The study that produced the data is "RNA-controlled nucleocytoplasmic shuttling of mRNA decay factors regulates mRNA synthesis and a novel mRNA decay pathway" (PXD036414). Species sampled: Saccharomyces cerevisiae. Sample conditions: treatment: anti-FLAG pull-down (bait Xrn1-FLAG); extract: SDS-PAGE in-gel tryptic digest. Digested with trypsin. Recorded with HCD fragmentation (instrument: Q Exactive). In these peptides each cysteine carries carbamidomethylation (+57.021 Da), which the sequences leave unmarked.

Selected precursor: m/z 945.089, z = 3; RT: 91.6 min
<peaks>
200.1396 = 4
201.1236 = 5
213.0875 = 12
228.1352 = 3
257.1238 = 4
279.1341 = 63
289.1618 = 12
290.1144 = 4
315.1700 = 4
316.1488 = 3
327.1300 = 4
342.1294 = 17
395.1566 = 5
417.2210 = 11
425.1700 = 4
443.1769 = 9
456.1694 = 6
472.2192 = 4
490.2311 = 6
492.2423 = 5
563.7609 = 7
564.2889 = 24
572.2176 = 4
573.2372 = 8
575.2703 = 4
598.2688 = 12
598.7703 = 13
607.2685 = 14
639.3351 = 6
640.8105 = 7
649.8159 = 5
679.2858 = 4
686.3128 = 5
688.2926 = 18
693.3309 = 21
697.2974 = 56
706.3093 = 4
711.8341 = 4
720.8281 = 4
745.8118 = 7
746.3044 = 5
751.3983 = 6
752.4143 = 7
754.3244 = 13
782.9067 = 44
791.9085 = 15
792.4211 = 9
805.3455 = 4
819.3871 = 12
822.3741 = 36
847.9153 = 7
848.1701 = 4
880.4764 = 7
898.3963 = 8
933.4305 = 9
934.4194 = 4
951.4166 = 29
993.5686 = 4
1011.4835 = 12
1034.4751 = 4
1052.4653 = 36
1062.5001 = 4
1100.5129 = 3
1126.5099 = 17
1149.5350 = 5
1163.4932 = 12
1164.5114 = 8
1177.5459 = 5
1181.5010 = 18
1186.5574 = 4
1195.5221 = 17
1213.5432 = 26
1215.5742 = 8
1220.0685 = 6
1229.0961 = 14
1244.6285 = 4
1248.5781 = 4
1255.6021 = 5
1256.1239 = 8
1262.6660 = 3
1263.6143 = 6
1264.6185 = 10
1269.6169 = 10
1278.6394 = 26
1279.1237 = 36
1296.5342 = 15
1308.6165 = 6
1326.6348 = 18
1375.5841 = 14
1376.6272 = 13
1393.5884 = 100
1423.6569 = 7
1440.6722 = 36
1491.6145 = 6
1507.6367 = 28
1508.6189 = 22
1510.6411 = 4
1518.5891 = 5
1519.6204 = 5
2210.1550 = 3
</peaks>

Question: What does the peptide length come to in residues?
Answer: 24 residues.

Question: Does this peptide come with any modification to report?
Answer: Yes, this peptide carries oxidation on M7.

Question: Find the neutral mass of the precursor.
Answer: Neutral mass: 2832.245 Da; formula: (m/z − 1.00728) × 3.

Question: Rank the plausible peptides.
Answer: {"GSYSLKM[Oxidation]DLDSINPDETEEEFQNR": "99%"}

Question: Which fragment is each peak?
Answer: 1393.5884: y11, 697.2974: y11^2, 1440.6722: b13, 1052.4653: y8, 822.3741: y6, 951.4166: y7, 1507.6367: y12, 1213.5432: b11, 564.2889: y4, 693.3309: y5, 688.2926: y11-H2O^2, 1326.6348: b12, 1181.5010: y9, 1126.5099: b10, 1195.5221: b11-H2O, 342.1294: int. PDE, 1296.5342: y10, 1375.5841: y11-H2O, 607.2685: b11^2, 754.3244: y12^2, 598.7703: b11-H2O^2 M+1, 289.1618: y2, 213.0875: int. PD, 1011.4835: b9, 598.2688: b11-H2O^2, 417.2210: y3, 443.1769: int. PDET, 898.3963: b8, 563.7609: b10^2, 745.8118: y12-NH3^2, 1308.6165: b12-H2O, 490.2311: b5-H2O, 456.1694: int. NPDE, 201.1236: int. SL, 395.1566: b4, 327.1300: int. NPD, 290.1144: b3-H2O, 200.1396: int. IN-CO, 572.2176: int. PDETE, 711.8341: b13-H2O^2, 805.3455: y6-NH3, 316.1488: int. LDS, 228.1352: int. IN

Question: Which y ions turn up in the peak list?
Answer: y2, y3, y4, y5, y6, y7, y8, y9, y10, y11 and y12.

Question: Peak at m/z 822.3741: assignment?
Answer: The peak at m/z 822.3741 is assigned to y6, which represents the last 6 residues (EEFQNR), charge 1+.